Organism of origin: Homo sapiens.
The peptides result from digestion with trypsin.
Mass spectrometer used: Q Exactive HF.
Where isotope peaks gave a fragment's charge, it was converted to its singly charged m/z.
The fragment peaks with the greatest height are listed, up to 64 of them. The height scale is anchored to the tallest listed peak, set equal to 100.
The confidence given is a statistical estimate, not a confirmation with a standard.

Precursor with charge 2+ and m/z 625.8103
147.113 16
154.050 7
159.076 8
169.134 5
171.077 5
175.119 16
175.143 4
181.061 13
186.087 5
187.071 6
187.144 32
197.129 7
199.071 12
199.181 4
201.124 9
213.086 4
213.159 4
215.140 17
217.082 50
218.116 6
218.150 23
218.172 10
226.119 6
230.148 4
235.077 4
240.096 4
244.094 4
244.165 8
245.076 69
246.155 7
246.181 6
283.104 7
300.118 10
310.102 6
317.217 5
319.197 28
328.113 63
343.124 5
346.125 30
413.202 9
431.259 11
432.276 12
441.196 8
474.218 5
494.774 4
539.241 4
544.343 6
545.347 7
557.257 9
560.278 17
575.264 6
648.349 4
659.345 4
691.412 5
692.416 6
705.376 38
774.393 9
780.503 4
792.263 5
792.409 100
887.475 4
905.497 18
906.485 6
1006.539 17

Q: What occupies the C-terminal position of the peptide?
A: The residue is lysine (K).

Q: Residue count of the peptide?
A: The peptide has 12 residues.

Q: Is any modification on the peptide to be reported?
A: No, none to report.

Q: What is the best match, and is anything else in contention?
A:
1) DETLSGSELTAK (99%)

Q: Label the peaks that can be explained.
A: {"147.113": "y1", "218.150": "y2", "319.197": "y3", "648.349": "y6", "705.376": "y7", "792.409": "y8", "905.497": "y9", "1006.539": "y10", "245.076": "b2", "346.125": "b3", "201.124": "y2-NH3", "774.393": "y8-H2O", "887.475": "y9-H2O", "494.774": "y10-H2O 2+", "328.113": "b3-H2O", "441.196": "b4-H2O", "217.082": "a2", "187.144": "int. TL-CO", "197.129": "int. TL-H2O", "215.140": "int. TL"}